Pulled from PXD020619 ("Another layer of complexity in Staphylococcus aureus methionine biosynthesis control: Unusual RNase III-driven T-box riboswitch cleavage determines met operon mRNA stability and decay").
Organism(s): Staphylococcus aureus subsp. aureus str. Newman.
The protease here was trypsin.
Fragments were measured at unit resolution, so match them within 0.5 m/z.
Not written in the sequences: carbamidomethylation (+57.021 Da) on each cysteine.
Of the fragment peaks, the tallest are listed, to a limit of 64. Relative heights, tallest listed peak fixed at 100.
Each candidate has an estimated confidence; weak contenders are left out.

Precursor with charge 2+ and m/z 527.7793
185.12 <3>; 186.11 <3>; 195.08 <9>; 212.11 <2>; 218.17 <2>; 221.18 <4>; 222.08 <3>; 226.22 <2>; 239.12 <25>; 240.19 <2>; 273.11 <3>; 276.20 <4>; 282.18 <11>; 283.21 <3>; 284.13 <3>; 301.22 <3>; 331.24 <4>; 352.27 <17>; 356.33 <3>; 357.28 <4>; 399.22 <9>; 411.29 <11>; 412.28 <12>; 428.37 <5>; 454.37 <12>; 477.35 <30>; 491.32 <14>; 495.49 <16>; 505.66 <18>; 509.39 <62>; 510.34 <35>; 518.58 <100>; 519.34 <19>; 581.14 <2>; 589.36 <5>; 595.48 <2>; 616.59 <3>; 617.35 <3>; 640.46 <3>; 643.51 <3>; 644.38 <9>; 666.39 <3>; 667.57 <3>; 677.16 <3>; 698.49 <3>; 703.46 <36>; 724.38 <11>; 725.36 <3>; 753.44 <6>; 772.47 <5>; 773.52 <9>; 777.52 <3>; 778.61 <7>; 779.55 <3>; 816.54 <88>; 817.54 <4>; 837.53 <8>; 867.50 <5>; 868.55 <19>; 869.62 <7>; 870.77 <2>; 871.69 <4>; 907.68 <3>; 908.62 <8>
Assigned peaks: p-H2O^2 518.58; y7 816.54; y6 703.46; y8^2 477.35; b2 239.12; b3 352.27; b6 724.38; b8 908.62; b7 837.53; y5 589.36; y7+i 817.54; y3 331.24; b2-H2O 221.18; b6+i 725.36; b5 595.48; y2 218.17
Top candidate: THINEEIAK, almost certain
Formula: C45H75N13O16 | Mass error: -1.4 ppm | Bond coverage: 8 of 8 | Species: Staphylococcus aureus | Order not fixed by the main ion series: none